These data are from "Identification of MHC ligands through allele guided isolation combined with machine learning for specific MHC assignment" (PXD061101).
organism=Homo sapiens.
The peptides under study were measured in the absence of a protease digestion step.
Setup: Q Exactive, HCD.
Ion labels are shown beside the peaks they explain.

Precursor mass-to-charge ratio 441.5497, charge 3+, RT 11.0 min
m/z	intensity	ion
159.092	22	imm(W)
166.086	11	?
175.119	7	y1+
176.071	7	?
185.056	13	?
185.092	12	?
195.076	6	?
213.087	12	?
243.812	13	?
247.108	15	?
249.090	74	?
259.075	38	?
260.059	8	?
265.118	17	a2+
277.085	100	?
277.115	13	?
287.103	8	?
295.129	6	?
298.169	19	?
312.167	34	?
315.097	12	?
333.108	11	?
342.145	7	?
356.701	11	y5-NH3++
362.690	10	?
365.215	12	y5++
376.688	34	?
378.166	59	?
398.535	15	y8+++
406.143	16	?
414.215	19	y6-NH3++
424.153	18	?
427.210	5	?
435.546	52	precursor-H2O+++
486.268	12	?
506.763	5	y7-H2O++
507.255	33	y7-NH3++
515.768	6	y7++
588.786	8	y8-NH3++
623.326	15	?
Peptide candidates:
  EYWDRQRNR, probability 90%
PTMs: none | Molecular formula: C56H83N21O17 | Calculated mass: 1321.6276 Da | Explained intensity: 26% | Bonds covered: 4 of 8 | From protein: tRNA (34-2'-O)-methyltransferase regulator WDR6 (WDR6, Q9NNW5) | Measured neutral mass: 1321.627 Da | Residues whose order the peaks leave open: W3-D4, R5-N8